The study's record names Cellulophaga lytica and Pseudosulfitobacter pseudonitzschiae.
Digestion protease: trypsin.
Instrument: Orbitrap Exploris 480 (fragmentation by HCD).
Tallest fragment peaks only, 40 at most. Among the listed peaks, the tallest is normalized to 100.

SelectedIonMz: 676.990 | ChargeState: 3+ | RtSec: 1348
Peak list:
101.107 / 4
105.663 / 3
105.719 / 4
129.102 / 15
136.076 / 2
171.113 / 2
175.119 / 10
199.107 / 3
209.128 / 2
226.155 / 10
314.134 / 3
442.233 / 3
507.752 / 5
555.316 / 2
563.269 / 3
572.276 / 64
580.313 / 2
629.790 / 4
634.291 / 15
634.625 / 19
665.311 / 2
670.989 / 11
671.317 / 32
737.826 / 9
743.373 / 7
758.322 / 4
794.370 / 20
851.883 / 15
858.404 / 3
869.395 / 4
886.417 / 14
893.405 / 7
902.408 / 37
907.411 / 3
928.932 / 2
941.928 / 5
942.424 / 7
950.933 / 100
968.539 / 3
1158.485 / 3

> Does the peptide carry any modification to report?
The answer is no.

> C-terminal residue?
Arginine [R].

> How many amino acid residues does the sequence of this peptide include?
Length: 16 residues.

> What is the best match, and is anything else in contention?
KPTDLSEDERDYYLER, probability 99%

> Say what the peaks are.
175.119 → y1
209.128 → y3²⁺
580.313 → y4
743.373 → y5
858.404 → y6
507.752 → y7²⁺
572.276 → y8²⁺
629.790 → y9²⁺
737.826 → y11²⁺
794.370 → y12²⁺
851.883 → y13²⁺
902.408 → y14²⁺
950.933 → y15²⁺
634.291 → y15³⁺
226.155 → b2
442.233 → b4
555.316 → b5
886.417 → b8
563.269 → y8-H2O²⁺
893.405 → y14-H2O²⁺
941.928 → y15-H2O²⁺
942.424 → y15-NH3²⁺
869.395 → b8-NH3
101.107 → a1
670.989 → precursor-H2O³⁺
671.317 → precursor-NH3³⁺
171.113 → int PT-CO
199.107 → int PT
314.134 → int PTD
136.076 → immonium Y
634.625 → y15³⁺ isotope